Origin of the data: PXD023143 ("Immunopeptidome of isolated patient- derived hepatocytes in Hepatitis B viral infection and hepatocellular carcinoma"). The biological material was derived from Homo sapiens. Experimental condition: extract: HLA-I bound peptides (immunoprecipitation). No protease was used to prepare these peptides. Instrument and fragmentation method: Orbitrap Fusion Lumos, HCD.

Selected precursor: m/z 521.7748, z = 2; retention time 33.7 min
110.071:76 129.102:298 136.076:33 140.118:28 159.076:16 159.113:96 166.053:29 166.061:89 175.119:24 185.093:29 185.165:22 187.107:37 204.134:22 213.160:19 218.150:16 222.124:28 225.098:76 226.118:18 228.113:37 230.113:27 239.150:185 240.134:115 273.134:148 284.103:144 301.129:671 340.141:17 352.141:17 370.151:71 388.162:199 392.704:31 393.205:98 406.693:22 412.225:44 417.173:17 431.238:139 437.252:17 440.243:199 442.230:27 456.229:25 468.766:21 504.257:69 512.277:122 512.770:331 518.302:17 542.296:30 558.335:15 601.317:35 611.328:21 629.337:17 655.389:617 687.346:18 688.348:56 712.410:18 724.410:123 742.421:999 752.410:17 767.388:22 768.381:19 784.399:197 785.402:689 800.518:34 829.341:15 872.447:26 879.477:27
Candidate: YHSPGRNVL - 0.99
Precursor error: -0.5 ppm
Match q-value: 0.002
Protein: Sterol regulatory element-binding protein 1 (SREBF1, P36956)
Residues: 522-530
Organism: Homo sapiens
Observed mass: 1041.535 Da
Ions assigned: 110.071 is immonium H | 136.076 is immonium Y | 185.093 is int. SP | 213.160 is y2-H2O+ | 225.098 is int. HS | 273.134 is a2+ | 301.129 is b2+ | 370.151 is b3-H2O+ | 388.162 is b3+ | 406.693 is b7++ | 431.238 is y8-H2O++ | 440.243 is y8++ | 456.229 is b8++ | 512.770 is precursor-H2O++ | 558.335 is y5+ | 655.389 is y6+ | 724.410 is y7-H2O+ | 742.421 is y7+ | 879.477 is y8+